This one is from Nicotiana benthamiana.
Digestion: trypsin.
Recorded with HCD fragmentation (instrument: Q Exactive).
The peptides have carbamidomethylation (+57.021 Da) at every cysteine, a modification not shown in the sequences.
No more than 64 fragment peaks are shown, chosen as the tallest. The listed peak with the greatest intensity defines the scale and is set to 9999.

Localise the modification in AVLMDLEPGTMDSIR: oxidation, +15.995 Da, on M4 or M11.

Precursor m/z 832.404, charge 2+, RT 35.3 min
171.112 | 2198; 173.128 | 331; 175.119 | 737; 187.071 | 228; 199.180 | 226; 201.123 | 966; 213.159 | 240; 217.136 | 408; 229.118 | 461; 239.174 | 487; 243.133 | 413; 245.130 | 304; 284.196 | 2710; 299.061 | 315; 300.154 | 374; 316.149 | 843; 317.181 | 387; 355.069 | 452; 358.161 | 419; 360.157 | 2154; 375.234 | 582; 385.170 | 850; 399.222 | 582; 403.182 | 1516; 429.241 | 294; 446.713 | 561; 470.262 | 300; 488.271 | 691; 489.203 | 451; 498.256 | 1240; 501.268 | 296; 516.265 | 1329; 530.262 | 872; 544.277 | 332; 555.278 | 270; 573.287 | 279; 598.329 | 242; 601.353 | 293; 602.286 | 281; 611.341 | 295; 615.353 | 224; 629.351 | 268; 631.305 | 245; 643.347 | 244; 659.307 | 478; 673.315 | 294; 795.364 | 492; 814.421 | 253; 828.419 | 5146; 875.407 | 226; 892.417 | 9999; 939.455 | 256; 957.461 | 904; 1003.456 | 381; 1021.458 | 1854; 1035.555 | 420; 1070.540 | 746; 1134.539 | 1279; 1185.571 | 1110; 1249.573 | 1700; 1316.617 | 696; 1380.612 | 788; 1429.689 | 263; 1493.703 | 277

y8 at 892.417, y9 at 1021.458 and y11 at 1249.573 will fit M11 but will not fit M4. Localized to M11: AVLMDLEPGTM(ox)DSIR.

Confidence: high, 99%
Peaks accounted for: b2 at 171.112; internal SI-28 at 173.128; y1 at 175.119; internal SI at 201.123; internal VL at 213.159; internal LM-28 at 217.136; internal DL at 229.118; internal LE at 243.133; internal LM at 245.130; b3 at 284.196; internal DSI at 316.149; internal DLE at 358.161; internal LMD at 360.157; y3 at 375.234; internal EPGT at 385.170; y8^2 at 446.713; internal MDLE at 489.203; b5 at 530.262; a6 at 615.353; b6 at 643.347; y7 at 795.364; y8-64 at 828.419; y8 at 892.417; y9-64 at 957.461; y9-18 at 1003.456; y9 at 1021.458; y10-64 at 1070.540; y10 at 1134.539; y11-64 at 1185.571; y11 at 1249.573; y12-64 at 1316.617; y12 at 1380.612; y13-64 at 1429.689; y13 at 1493.703